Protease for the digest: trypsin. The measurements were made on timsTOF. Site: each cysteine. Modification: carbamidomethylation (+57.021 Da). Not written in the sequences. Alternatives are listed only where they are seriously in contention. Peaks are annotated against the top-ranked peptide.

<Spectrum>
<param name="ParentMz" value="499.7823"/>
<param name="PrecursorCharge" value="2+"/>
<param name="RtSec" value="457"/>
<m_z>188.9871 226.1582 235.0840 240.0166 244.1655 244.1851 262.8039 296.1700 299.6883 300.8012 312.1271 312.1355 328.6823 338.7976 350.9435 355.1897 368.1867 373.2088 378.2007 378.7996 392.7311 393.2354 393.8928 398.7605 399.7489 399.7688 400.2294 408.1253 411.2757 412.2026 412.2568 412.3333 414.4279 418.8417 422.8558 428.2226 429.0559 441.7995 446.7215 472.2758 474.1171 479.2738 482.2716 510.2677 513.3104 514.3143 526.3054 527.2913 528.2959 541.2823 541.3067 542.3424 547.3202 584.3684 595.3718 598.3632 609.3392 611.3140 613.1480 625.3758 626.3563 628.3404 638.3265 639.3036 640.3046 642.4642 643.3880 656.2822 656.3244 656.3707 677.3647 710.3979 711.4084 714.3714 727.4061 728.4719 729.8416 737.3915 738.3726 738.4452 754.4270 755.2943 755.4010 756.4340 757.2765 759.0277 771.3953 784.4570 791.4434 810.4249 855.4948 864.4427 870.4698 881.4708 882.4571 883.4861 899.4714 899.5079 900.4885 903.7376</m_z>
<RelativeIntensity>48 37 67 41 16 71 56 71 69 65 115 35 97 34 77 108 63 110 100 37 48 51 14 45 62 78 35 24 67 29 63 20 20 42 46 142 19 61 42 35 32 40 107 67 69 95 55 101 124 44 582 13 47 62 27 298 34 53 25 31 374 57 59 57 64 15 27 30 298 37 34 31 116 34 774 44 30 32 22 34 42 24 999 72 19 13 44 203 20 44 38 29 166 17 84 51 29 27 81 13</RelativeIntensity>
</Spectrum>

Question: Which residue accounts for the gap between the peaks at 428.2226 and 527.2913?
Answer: Delta = 99.0687; match: valine (V) (residue mass 99.0684).

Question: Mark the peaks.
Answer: [(755.40, "b7"), (727.41, "a7"), (626.36, "b6"), (598.36, "a6"), (784.46, "y7"), (428.22, "b4"), (373.21, "y3"), (527.29, "b5"), (378.20, "b7^2+"), (882.46, "y8-NH3"), (510.27, "b5-NH3"), (392.73, "y7^2+"), (472.28, "y4"), (400.23, "a4"), (609.34, "b6-NH3"), (737.39, "b7-H2O"), (899.51, "y8"), (738.37, "b7-NH3"), (881.47, "y8-H2O"), (244.17, "y2")]

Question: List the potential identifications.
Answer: VDGRVVEPK
Assignment confidence: 0.99
Alternatives: none

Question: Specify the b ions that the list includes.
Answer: b4, b5, b6 and b7.

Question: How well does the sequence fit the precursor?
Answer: The expected m/z is 499.7851, making the error -5.6 ppm.

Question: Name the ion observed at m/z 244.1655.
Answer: The signal at m/z 244.1655 is annotated y2: the last 2 residues (PK), charge 1+.

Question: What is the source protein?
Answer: Heterogeneous nuclear ribonucleoprotein A1 (HNRNPA1, P09867), residues 79 to 87 (other genes whose proteins hold it: 4).